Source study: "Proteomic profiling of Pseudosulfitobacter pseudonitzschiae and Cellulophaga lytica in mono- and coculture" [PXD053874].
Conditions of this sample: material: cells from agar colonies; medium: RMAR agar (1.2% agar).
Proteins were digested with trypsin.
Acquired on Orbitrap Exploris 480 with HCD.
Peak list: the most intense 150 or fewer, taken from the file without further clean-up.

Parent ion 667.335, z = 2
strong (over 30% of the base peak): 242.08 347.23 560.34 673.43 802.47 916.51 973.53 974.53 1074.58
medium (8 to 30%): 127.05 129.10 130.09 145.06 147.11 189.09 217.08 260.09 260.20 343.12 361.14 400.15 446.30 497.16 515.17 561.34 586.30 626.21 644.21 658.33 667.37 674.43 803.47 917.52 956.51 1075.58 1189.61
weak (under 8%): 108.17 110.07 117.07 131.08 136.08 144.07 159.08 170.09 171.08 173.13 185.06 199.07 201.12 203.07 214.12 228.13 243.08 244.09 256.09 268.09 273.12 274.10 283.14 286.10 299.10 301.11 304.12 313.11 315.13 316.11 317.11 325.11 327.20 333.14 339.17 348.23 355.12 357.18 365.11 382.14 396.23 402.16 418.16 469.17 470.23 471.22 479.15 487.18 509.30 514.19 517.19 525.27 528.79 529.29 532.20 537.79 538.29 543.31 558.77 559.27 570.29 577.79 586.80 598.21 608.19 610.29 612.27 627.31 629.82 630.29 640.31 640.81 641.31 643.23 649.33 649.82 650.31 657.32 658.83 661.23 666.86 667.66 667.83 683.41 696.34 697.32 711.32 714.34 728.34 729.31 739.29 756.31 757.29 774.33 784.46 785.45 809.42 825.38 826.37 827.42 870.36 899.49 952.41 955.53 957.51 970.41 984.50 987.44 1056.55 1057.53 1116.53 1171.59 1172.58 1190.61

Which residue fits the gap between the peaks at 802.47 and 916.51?
gap=114.04; residue=asparagine (N); residue mass=114.04

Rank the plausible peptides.
#1 GSDTGNEINVSIK (secure)

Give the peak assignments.
117.07	a2
127.05	b2-18
129.10	y1-18
130.09	y1-17
131.08	int(TG-28)
145.06	b2
147.11	y1
159.08	int(TG)
173.13	int(SI-28)
185.06	int(SD-18)
189.09	int(DT-28)
199.07	int(DT-18)
201.12	int(SI)
203.07	int(SD)
214.12	int(NV)
217.08	int(DT)
228.13	int(IN)
242.08	b3-18
243.08	b3-18 13C
244.09	int(NE)
256.09	int(DTG-18)
260.09	b3
260.20	y2
273.12	int(TGN)
274.10	int(DTG)
286.10	int(SDT-18)
301.11	int(GNE)
304.12	int(SDT)
327.20	int(INV)
333.14	a4
339.17	int(NEI-18)
343.12	b4-18
347.23	y3
348.23	y3 13C
357.18	int(NEI)
361.14	b4
400.15	b5-18
402.16	int(TGNE)
418.16	b5
446.30	y4
471.22	int(NEIN)
514.19	b6-18
515.17	b6-17
528.79	y10-18^2+
529.29	y10-18^2+ 13C
532.20	b6
537.79	y10^2+
538.29	y10^2+ 13C
560.34	y5
561.34	y5 13C
586.30	y11-18^2+
586.80	y11-18^2+ 13C
629.82	y12-18^2+
643.23	b7-18
644.21	b7-17
658.33	parent-18^2+
658.83	parent-18^2+ 13C
673.43	y6
674.43	y6 13C
756.31	b8-18
757.29	b8-17
774.33	b8
784.46	y7-18
785.45	y7-17
802.47	y7
803.47	y7 13C
870.36	b9-18
916.51	y8
917.52	y8 13C
955.53	y9-18
956.51	y9-17
957.51	y9-17 13C
970.41	b10-17
973.53	y9
974.53	y9 13C
987.44	b10
1074.58	y10
1075.58	y10 13C
1171.59	y11-18
1172.58	y11-17
1189.61	y11
1190.61	y11 13C